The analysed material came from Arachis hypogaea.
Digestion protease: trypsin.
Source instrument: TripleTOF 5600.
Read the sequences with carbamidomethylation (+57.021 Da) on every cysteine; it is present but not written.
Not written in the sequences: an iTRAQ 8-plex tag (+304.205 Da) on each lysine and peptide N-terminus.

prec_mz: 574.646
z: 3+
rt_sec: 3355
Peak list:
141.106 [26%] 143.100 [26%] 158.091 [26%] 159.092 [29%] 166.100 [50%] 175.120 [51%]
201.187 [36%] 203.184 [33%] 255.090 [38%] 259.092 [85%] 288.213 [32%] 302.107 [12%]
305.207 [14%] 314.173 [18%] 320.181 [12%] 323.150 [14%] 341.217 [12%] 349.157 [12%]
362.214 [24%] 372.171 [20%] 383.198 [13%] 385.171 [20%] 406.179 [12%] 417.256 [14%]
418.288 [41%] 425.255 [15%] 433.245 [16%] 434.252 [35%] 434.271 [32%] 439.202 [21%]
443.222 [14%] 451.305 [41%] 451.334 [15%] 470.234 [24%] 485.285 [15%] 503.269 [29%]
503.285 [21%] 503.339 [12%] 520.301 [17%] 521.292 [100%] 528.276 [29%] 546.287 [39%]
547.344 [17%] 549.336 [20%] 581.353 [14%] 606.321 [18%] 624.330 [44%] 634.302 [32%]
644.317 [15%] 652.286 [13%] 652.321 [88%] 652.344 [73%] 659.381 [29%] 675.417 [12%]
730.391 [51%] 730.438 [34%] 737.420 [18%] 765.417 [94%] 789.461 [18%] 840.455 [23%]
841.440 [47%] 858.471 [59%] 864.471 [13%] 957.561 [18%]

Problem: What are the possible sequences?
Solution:
1. ESMLVQALEELR 99%

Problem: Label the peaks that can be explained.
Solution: 158.091 y1-NH3; 175.120 y1; 314.173 internal ALE; 341.217 internal LVQ; 434.252 b1; 503.269 b2-H2O; 521.292 b2; 528.276 y4-H2O; 546.287 y4; 624.330 a3; 652.321 b3; 659.381 y5; 737.420 a4; 765.417 b4; 840.455 y7-H2O; 841.440 y7-NH3; 858.471 y7; 864.471 b5